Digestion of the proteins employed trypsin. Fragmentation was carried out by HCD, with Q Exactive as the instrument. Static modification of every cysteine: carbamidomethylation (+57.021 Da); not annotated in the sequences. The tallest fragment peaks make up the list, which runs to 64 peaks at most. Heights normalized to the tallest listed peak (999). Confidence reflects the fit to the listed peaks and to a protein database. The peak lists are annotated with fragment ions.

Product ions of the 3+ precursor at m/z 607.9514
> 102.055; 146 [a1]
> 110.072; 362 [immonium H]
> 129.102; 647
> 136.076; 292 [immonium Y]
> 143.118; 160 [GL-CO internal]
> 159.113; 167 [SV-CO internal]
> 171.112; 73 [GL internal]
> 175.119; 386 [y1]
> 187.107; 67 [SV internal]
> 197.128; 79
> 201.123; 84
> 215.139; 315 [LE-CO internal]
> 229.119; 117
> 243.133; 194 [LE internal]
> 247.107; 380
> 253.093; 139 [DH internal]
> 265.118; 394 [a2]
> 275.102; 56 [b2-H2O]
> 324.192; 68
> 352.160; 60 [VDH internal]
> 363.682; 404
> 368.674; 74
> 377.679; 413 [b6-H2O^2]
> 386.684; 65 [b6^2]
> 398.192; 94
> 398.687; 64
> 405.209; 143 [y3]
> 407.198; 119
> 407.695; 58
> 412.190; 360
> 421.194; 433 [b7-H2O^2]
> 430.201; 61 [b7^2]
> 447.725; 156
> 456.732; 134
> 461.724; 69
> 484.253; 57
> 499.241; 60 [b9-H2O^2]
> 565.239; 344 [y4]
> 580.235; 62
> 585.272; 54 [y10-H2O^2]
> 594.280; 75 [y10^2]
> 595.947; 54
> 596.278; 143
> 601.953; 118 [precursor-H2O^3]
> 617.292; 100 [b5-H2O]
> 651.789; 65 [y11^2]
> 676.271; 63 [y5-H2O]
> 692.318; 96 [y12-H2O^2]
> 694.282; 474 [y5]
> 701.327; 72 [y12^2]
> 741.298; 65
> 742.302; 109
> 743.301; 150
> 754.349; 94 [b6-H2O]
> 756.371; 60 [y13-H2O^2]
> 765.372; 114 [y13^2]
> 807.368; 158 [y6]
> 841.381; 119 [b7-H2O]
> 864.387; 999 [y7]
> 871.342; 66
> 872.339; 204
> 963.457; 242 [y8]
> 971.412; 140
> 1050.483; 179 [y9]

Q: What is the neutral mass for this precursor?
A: By the relation M = (m/z − 1.00728) × 3, M is 1820.832 Da.

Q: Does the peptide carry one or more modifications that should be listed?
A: No, nothing to report.

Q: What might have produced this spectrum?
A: EYKVDHSVGLECTER, 99%

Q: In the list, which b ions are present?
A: b6 and b7.

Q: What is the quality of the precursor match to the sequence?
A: Calculated m/z: 607.9527; error: -2.2 ppm.

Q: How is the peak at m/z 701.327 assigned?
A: m/z 701.327, ion y12^2, the last 12 residues (VDHSVGLECTER), charge 2+.